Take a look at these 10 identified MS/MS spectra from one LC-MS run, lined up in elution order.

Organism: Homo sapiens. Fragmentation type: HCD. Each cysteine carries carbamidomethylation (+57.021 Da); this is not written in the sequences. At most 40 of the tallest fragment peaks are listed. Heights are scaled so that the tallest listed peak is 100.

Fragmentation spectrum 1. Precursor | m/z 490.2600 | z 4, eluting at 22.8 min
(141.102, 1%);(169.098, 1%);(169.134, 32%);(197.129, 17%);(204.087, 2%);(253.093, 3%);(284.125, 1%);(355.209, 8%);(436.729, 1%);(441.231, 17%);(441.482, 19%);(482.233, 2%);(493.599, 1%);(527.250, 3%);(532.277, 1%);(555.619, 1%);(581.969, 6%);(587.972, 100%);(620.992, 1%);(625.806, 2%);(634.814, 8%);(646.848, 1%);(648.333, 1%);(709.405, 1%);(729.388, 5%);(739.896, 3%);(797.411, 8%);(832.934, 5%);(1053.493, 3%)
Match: PVPADSVQRPSDAHTKPR
Assignment confidence: 0.90
Calculated mass: 1957.0130 Da | Precursor error: -1.1 ppm | Explained intensity: 85% | Protein: Calcineurin-binding protein cabin-1 (CABIN1, Q9Y6J0) | Residues: 1950-1967 | Precursor neutral mass: 1957.011 Da
Fragment annotation:
587.972: y16^3
169.134: a2
441.482: y16^4 iso1
197.129: b2
441.231: y16^4
797.411: y14^2
355.209: y6^2
832.934: y15^2
739.896: y13^2
646.848: y11^2
493.599: y13^3
709.405: y6
141.102: internal-PA-28
555.619: y15^3
620.992: y17^3
169.098: internal-PA
648.333: b7-18
284.125: internal-PAD

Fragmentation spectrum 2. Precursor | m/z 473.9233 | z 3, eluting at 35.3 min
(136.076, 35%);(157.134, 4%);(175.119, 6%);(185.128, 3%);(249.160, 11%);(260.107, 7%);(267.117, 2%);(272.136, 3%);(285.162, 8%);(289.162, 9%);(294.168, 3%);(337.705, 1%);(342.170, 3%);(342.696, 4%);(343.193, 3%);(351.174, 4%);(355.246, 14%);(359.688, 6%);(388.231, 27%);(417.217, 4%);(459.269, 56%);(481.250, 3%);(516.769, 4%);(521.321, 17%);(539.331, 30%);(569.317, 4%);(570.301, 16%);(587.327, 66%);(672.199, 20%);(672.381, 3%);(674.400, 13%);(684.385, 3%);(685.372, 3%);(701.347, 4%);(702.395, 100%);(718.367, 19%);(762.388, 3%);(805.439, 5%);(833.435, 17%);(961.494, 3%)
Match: RVVPSYMQAVNR
Assignment confidence: 0.99
Calculated mass: 1418.7453 Da | Precursor error: +2.0 ppm | Explained intensity: 88% | Protein: Importin-4 (IPO4, Q8TEX9) | Residues: 750-761 | Precursor neutral mass: 1418.748 Da
Fragment annotation:
702.395: b6
587.327: y5
459.269: y4
136.076: Y immonium
539.331: b5
388.231: y3
718.367: y6
833.435: b7
521.321: b5-18
570.301: y5-17
355.246: b3
674.400: a6
289.162: y2
260.107: internal-MQ
175.119: y1
359.688: y6^2
805.439: a7
417.217: b7^2
516.769: b9^2
351.174: y6-17^2
701.347: y6-17
342.696: b6-18^2
272.136: y2-17
685.372: b6-17
294.168: y5^2
481.250: b8^2
684.385: b6-18
961.494: b8

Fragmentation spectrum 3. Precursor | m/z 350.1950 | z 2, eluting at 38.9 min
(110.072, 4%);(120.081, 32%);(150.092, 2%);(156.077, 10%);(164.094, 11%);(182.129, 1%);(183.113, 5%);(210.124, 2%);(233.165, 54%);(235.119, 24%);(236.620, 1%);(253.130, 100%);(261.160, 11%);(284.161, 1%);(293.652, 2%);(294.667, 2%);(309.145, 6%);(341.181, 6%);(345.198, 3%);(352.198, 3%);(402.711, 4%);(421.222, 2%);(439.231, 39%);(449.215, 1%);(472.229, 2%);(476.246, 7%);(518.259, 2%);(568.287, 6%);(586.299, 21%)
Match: LFSVPH
Assignment confidence: 0.99
Calculated mass: 698.3752 Da | Precursor error: +0.4 ppm | Explained intensity: 85% | Protein: Protein HIRA (HIRA, P54198) | Residues: 903-908 | Precursor neutral mass: 698.375 Da
Fragment annotation:
253.130: y2
233.165: a2
439.231: y4
120.081: F immonium
235.119: y2-18
586.299: y5
261.160: b2
156.077: y1
568.287: y5-18
110.072: H immonium
352.198: y3
421.222: y4-18
293.652: y5^2
284.161: internal-SVP

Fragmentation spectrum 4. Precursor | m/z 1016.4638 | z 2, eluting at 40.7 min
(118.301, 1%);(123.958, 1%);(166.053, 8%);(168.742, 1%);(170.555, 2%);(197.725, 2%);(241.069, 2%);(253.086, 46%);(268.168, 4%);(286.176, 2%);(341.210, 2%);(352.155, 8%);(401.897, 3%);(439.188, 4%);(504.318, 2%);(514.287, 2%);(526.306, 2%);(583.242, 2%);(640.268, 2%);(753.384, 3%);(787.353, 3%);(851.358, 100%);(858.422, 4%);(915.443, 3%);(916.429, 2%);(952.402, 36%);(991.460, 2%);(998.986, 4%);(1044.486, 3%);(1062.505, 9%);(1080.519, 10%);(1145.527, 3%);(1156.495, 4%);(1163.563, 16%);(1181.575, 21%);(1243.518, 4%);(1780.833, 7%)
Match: ATLVESSTSGFTPGGGGSSVSM(+15.99)
Assignment confidence: 0.99
Calculated mass: 2030.9103 Da | Precursor error: +1.4 ppm | Explained intensity: 86% | Protein: Nuclear autoantigenic sperm protein (NASP, P49321) | Residues: 672-693 | Precursor neutral mass: 2030.913 Da
Fragment annotation:
851.358: y10
253.086: y2
952.402: y11
1181.575: b12
1163.563: b12-18
1080.519: b11
1062.505: b11-18
352.155: y3
166.053: y1
268.168: b3-18
1156.495: y13
1243.518: y14
858.422: b9-18
439.188: y4
915.443: b10-18
286.176: b3
640.268: y7
514.287: b5
583.242: y6

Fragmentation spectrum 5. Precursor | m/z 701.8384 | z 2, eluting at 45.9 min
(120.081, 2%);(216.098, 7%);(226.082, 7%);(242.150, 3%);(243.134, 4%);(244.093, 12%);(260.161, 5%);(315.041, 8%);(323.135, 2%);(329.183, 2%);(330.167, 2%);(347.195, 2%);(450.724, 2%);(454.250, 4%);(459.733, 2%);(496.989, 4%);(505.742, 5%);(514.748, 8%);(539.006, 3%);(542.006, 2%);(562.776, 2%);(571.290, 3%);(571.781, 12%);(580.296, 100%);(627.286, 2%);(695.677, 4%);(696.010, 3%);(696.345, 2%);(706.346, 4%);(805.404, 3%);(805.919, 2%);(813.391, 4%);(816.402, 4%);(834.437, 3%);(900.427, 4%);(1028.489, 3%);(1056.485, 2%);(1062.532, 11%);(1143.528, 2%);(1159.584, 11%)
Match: ENPPMKPDFSQL
Assignment confidence: 0.99
Calculated mass: 1401.6599 Da | Precursor error: +1.7 ppm | Explained intensity: 76% | Protein: Histone chaperone ASF1B (ASF1B, Q9NVP2) | Residues: 124-135 | Precursor neutral mass: 1401.662 Da
Fragment annotation:
580.296: y10^2
244.093: b2
571.781: y10-17^2
1062.532: y9
1159.584: y10
226.082: b2-18
216.098: a2
260.161: y2
706.346: y6
454.250: internal-PPMK
243.134: y2-17
571.290: y10-18^2
834.437: y7
1028.489: a9
242.150: y2-18
323.135: b3-18
627.286: b11-18^2
120.081: F immonium
329.183: y3-18
1056.485: b9
347.195: y3
330.167: y3-17

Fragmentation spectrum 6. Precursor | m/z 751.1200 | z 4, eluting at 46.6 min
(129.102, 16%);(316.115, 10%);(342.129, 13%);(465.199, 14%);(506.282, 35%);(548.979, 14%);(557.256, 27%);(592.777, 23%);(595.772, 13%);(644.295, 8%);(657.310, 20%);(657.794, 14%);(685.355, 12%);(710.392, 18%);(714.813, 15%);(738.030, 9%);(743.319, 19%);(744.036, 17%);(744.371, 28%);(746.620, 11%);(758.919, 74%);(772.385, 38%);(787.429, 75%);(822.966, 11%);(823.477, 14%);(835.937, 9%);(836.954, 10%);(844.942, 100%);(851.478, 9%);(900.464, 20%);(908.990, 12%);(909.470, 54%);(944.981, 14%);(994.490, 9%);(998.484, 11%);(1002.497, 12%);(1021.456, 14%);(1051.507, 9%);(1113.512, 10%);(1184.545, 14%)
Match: KIGEEQSPEDAEDGPPELLFIHGGHTAK
Assignment confidence: 0.90
Calculated mass: 3000.4465 Da | Precursor error: +1.5 ppm | Explained intensity: 79% | Protein: Histone-binding protein RBBP4 (RBBP4, Q09028) | Residues: 349-376 | Precursor neutral mass: 3000.451 Da
Fragment annotation:
844.942: y16^2
787.429: y15^2
758.919: y14^2
909.470: y17^2
772.385: b7
506.282: y14^3
744.371: y21^3 iso1
557.256: b10^2
592.777: b11^2
900.464: y17-18^2
743.319: b14^2
710.392: y13^2
744.036: y21^3
129.102: y1-18
714.813: b13^2
1184.545: b11
944.981: y18^2
342.129: internal-PED
685.355: b6
1002.497: y19^2
746.620: prec-18^4
998.484: b9
1113.512: b10
316.115: internal-GEE
835.937: y16-18^2

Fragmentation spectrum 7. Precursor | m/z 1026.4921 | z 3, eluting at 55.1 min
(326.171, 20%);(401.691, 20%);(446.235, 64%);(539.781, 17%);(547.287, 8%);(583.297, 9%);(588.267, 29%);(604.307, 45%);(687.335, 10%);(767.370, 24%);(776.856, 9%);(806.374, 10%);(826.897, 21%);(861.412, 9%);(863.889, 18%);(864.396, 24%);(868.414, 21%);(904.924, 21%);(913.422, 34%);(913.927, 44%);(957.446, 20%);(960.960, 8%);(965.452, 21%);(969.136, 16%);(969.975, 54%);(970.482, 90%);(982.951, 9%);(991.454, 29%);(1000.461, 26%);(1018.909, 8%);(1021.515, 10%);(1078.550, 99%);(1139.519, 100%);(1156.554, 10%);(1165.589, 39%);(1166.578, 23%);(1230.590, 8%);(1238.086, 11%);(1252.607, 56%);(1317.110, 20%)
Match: SSPPQM(+15.99)HSSAIPLDFDVSSPLTYGTPSSR
Assignment confidence: 0.90
Calculated mass: 3076.4448 Da | Precursor error: +3.1 ppm | Explained intensity: 81% | Protein: DNA replication licensing factor MCM4 (MCM4, P33991) | Residues: 70-98 | Precursor neutral mass: 3076.454 Da
Fragment annotation:
1139.519: b11
1078.550: y10
970.482: y18^2 iso1
446.235: y4
1252.607: y12
969.975: y18^2
604.307: y6
913.927: b17^2 iso1
1165.589: y11
913.422: b17^2
588.267: internal-PLDFD
991.454: b19-18^2
1000.461: b19^2
864.396: b16^2 iso1
767.370: y7
868.414: y8
904.924: b17-17^2
326.171: internal-PLD
863.889: b16^2
539.781: y10^2
806.374: b15^2
687.335: internal-PLDFDV
583.297: y11^2
960.960: y18-18^2
547.287: y5

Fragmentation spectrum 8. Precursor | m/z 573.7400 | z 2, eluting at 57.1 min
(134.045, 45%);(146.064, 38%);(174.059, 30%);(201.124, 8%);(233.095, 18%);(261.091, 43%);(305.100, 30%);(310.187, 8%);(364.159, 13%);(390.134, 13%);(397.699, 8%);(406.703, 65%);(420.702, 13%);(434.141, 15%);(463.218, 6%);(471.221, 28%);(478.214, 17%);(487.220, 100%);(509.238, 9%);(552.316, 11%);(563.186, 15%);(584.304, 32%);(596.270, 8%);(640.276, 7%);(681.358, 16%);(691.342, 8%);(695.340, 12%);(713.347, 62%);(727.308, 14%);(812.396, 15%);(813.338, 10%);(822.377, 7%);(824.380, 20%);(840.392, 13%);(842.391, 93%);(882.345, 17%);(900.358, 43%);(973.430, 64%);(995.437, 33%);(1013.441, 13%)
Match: (+42.01)-MMEELHSLD
Assignment confidence: 0.90
Calculated mass: 1145.4733 Da | Precursor error: -6.8 ppm | Explained intensity: 78% | Protein: Serine/threonine-protein kinase tousled-like 2 (TLK2, Q86UE8) | Residues: 1-9 | Precursor neutral mass: 1145.465 Da
Fragment annotation:
487.220: y8^2
842.391: y7
973.430: y8
713.347: y6
134.045: y1
261.091: internal-ME
900.358: b7
146.064: a1
995.437: b8-18
584.304: y5
174.059: b1
305.100: b2
471.221: y4
824.380: y7-18
233.095: internal-ME-28
478.214: y8-18^2
882.345: b7-18
434.141: b3
563.186: b4
1013.441: b8
390.134: internal-MEE
695.340: y6-18
509.238: internal-EELH
201.124: internal-SL

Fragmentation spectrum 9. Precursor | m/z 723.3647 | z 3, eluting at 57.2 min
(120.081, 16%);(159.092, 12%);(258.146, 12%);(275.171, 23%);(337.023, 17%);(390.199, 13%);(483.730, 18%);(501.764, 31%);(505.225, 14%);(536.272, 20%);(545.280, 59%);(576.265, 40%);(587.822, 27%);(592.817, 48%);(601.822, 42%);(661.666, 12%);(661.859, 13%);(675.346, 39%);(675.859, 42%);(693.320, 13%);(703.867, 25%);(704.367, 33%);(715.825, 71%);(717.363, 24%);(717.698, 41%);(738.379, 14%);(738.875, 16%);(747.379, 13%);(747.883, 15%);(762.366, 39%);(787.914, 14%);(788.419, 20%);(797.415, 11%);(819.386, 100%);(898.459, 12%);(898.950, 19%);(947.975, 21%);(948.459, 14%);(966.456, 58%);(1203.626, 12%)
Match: VSWHLLHESLFGSVADDQK
Assignment confidence: 0.99
Calculated mass: 2167.0698 Da | Precursor error: +1.1 ppm | Explained intensity: 71% | Protein: Histone-binding protein RBBP4 (RBBP4, Q09028) | Residues: 233-251 | Precursor neutral mass: 2167.072 Da
Fragment annotation:
819.386: y8
545.280: b9^2
966.456: y9
592.817: b10-18^2
601.822: b10^2
717.698: prec-17^3
576.265: y5
762.366: y7
704.367: b12^2 iso1
501.764: b8^2
703.867: b12^2
717.363: prec-18^3
275.171: y2
536.272: b9-18^2
788.419: b14-18^2 iso1
483.730: y9^2
120.081: F immonium
738.875: b13-18^2 iso1
747.883: b13^2 iso1
738.379: b13-18^2
505.225: y4
787.914: b14-18^2
747.379: b13^2
390.199: y3
898.459: y16^2
258.146: y2-17
159.092: W immonium

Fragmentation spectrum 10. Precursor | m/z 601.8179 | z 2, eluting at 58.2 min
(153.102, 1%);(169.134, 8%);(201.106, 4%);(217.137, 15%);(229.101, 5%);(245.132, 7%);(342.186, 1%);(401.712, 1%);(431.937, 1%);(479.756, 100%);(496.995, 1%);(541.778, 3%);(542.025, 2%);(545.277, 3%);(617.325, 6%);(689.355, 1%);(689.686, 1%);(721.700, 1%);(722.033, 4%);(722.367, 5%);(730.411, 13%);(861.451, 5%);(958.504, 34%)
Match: LMPMLEEALR
Assignment confidence: 0.99
Calculated mass: 1201.6199 Da | Precursor error: +1.1 ppm | Explained intensity: 86% | Protein: Importin-4 (IPO4, Q8TEX9) | Residues: 353-362 | Precursor neutral mass: 1201.621 Da
Fragment annotation:
479.756: y8^2
958.504: y8
217.137: a2
730.411: y6
245.132: b2
617.325: y5
229.101: internal-MP
861.451: y7
201.106: internal-MP-28
545.277: y9^2
342.186: b3